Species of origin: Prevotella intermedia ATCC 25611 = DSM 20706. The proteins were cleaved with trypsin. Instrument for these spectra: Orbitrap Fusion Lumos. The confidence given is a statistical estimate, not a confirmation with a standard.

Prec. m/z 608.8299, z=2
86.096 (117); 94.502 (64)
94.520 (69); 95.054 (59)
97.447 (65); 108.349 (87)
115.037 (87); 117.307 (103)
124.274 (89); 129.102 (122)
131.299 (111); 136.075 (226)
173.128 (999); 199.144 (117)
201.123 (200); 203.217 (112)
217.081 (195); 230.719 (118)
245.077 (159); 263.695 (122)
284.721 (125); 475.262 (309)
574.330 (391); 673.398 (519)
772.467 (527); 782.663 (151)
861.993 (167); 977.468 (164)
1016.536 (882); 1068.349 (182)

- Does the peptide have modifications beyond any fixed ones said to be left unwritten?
  No modifications to list.

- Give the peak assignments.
  475.26 is y4, 574.33 is y5, 673.40 is y6, 772.47 is y7, 1016.54 is y9, 201.12 is b2, 173.13 is a2, 199.14 is int(VV), 217.08 is int(DE-CO), 245.08 is int(DE), 86.10 is Imm-L/I

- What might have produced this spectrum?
  SLDEVVVTAQR (prob. 99%)